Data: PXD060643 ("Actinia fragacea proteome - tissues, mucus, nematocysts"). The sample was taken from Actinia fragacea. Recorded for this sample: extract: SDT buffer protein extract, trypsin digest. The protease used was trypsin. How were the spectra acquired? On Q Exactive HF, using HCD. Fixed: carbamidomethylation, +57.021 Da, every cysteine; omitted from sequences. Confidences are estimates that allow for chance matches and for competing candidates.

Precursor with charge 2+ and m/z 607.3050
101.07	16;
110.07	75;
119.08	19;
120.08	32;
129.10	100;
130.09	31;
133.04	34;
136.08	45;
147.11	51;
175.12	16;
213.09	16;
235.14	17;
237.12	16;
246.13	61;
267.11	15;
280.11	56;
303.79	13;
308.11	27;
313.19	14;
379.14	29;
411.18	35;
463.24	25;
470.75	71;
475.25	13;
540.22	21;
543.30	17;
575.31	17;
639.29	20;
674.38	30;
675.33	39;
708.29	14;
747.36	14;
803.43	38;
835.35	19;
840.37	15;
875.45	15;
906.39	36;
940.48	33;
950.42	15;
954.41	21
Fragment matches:
ion	m/z
y1+	147.11
y5+	575.31
y6+	674.38
y7+	803.43
y8+	940.48
y8++	470.75
b3+	411.18
b4+	540.22
b5+	639.29
b7+	840.37
b8+	954.41
y1-H2O+	129.10
y1-NH3+	130.09
a1+	133.04
a2+	246.13
HE internal	267.11
immonium H	110.07
Candidate: CIHEVSNNIK - 0.99
Modified residues: only the fixed ones
Theoretical neutral mass: 1212.5921 Da
Explained intensity: 56%
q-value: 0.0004
Protein: Protein MIX23 (LOC116289922, A0A6P8HCC2)
Protein positions: 78-87
Order not fixed by the main ion series: C1-I2, S6-N7